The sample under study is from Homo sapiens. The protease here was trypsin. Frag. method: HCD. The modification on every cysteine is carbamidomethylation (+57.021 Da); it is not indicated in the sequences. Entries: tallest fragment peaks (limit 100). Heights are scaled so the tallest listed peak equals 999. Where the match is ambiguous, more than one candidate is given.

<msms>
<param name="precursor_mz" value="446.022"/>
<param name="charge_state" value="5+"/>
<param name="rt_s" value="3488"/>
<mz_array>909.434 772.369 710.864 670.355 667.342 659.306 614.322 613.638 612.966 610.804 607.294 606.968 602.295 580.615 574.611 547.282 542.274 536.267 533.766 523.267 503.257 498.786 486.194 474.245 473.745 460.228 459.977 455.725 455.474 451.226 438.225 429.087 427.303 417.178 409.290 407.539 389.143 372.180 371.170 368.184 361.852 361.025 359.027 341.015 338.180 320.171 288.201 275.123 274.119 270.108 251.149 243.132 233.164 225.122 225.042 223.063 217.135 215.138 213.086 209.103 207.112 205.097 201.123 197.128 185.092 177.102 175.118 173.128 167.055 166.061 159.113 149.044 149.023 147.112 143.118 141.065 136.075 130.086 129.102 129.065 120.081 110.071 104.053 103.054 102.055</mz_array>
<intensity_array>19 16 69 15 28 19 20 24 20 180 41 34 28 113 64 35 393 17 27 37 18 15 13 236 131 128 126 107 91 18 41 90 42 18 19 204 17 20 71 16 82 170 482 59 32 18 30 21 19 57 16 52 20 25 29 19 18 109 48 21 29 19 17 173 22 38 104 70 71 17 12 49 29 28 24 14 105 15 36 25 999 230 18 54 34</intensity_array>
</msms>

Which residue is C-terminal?
It is arginine (R).

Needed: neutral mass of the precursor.
2225.074 Da; that is (m/z − 1.00728) times 5.

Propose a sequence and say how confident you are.
ELFPDGFSIHHAGMLRQDR
Reliability: 99%

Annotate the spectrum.
mz,ion
175.12,y1
438.23,y7(2+)
473.75,y8(2+)
542.27,y9(2+)
361.85,y9(3+)
610.80,y10(2+)
407.54,y10(3+)
667.34,y11(2+)
710.86,y12(2+)
474.25,y12(3+)
523.27,y13(3+)
580.62,y15(3+)
612.97,y16(3+)
368.18,y16(5+)
243.13,b2
659.31,b6
670.36,y5-NH3
533.77,y9-NH3(2+)
602.30,y10-NH3(2+)
225.12,b2-H2O
102.06,a1
215.14,a2
129.07,int. AG
173.13,int. SI-CO
177.10,int. GF-CO
185.09,int. PD-CO
201.12,int. SI
205.10,int. GF
209.10,int. HA
213.09,int. PD
251.15,int. IH
270.11,int. PDG
275.12,int. HH
320.17,int. SIH-H2O
338.18,int. SIH
417.18,int. FPDG
104.05,Imm-M
110.07,Imm-H
120.08,Imm-F